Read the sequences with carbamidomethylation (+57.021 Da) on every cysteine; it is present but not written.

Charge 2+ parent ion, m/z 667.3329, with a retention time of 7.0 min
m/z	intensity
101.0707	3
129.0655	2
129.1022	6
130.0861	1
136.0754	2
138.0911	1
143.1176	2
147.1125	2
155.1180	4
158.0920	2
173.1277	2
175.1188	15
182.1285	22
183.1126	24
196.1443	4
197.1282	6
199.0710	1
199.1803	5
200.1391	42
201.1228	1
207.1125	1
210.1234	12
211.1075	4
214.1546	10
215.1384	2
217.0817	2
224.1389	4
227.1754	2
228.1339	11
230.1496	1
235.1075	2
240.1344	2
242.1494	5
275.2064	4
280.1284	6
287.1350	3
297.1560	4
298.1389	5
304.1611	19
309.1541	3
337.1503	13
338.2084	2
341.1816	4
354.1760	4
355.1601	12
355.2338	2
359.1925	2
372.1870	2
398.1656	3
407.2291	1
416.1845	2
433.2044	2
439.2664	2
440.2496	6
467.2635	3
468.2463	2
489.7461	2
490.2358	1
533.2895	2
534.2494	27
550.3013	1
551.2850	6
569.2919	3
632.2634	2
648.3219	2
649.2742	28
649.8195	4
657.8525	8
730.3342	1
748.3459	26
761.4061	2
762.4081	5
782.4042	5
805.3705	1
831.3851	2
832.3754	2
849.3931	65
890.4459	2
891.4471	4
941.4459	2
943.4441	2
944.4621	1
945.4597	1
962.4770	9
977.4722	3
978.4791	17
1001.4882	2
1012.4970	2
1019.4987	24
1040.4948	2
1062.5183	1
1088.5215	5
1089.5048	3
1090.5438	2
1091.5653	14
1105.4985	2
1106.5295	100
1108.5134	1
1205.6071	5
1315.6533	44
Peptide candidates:
#1 QVSGLTVDTEER (prob. 0.99)
Mass error: -0.7 ppm
Cleavages seen: 11 of 11
Measured neutral mass: 1332.651 Da
Peaks accounted for: 1106.5295: y10, 849.3931: y7, 200.1391: a2, 649.2742: y5, 534.2494: y4, 748.3459: y6, 183.1126: internal TV-H2O, 1019.4987: y9, 304.1611: y2, 175.1188: y1, 355.1601: b4-NH3, 210.1234: b2-H2O, 228.1339: b2, 962.4770: y8, 197.1282: internal LT-H2O, 1205.6071: y11, 1088.5215: y10-H2O, 298.1389: b3-NH3, 782.4042: b8-H2O, 297.1560: b3-H2O, 211.1075: b2-NH3, 354.1760: b4-H2O, 101.0707: a1, 287.1350: y2-NH3, 569.2919: b6-NH3, 467.2635: b5-H2O, 1089.5048: y10-NH3, 831.3851: y7-H2O, 359.1925: internal SGLT, 173.1277: internal TV-CO, 468.2463: b5-NH3, 158.0920: y1-NH3, 217.0817: internal DT, 433.2044: y3, 372.1870: b4, 1001.4882: y9-H2O, 215.1384: internal LT, 1012.4970: b10-H2O, 201.1228: internal TV, 945.4597: y8-NH3, 199.0710: internal DT-H2O, 730.3342: y6-H2O, 944.4621: y8-H2O

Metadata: The proteins had been digested by trypsin. Measured on Orbitrap Fusion Lumos.